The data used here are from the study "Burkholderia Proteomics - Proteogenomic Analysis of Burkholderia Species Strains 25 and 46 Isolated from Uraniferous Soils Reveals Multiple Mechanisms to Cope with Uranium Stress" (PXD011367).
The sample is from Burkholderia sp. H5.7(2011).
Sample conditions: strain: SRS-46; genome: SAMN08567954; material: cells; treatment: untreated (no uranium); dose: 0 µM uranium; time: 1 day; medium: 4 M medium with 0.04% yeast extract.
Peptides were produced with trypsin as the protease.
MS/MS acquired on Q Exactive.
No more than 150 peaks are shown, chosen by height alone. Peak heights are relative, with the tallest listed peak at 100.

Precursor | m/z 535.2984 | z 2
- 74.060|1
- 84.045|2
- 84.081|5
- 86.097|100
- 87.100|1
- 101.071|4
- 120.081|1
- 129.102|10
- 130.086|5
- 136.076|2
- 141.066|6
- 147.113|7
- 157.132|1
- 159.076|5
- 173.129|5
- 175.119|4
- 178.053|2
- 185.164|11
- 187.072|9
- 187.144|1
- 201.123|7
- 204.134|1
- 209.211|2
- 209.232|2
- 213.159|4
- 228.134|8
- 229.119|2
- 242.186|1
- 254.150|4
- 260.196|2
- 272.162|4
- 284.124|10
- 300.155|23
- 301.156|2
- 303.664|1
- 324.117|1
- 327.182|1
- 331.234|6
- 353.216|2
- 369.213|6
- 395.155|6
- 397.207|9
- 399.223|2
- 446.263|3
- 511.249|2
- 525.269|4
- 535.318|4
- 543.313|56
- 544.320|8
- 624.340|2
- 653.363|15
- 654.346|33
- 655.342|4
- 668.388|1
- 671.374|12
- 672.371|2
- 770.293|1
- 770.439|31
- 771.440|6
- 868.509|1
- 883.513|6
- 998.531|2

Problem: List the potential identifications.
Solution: ADIVQPDAIK (99%)

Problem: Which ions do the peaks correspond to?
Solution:
86.097 Imm-L/I
543.313 y5+
654.346 y6-NH3+
770.439 y7+
300.155 b3+
653.363 y6-H2O+
671.374 y6+
185.164 int IV-CO
129.102 y1-H2O+
284.124 int PDA
397.207 int PDAI
187.072 b2+
228.134 int VQ
544.320 y5+ isotope
201.123 int DI-CO
147.113 y1+
331.234 y3+
771.440 y7+ isotope
883.513 y8+
159.076 a2+
84.081 Imm-K-NH3
130.086 y1-NH3+
213.159 int IV
272.162 y5++
101.071 Imm-Q
446.263 y4+
260.196 y2+
624.340 b6+
399.223 b4+
301.156 b3+ isotope
229.119 int DI
84.045 Imm-Q-NH3
87.100 Imm-L/I isotope
327.182 y6-H2O++
242.186 y2-H2O+

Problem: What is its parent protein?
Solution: Transcription elongation factor GreAB (WT26_30330, A0A1B4Q1N3, Burkholderia cepacia), residues 37 to 46; it is shared, with other genes numbering 11.